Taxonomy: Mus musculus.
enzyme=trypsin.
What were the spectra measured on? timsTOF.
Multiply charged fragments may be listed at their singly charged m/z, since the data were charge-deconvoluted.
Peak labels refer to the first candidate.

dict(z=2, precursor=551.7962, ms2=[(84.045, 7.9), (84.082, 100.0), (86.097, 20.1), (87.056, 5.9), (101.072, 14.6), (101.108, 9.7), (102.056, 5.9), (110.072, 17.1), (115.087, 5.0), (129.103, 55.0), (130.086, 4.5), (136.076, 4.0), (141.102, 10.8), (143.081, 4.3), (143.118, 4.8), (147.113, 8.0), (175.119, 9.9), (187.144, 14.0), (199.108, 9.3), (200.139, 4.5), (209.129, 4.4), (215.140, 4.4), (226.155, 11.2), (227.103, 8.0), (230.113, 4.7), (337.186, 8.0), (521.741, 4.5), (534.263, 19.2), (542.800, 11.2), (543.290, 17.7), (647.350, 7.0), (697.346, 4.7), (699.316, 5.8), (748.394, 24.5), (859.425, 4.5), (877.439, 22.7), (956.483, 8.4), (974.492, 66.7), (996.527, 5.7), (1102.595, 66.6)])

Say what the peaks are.
175.119 -> y1 +R; 534.263 -> y5; 647.350 -> y6 +L; 748.394 -> y7 +T; 877.439 -> y8 +E; 974.492 -> y9 +P; 226.155 -> b2 +KP; 859.425 -> y8-H2O; 956.483 -> y9-H2O; 209.129 -> b2-NH3; 337.186 -> b3-H2O; 101.108 -> a1; 84.045 -> imm E-H2O; 84.082 -> imm K-NH3; 86.097 -> imm L/I; 87.056 -> imm N; 102.056 -> imm E

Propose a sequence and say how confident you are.
KPETLGSNTR
Confidence: secure, 99%
Competing matches: none close

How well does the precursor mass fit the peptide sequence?
Compared with the calculated m/z (551.7962), the error amounts to 0.0 ppm.

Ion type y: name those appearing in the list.
y1, y5, y6, y7, y8 and y9.

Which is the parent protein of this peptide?
UDP-glucuronosyltransferase (Ugt2b34, Q8K154), residues 346 to 355.

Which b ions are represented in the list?
b2.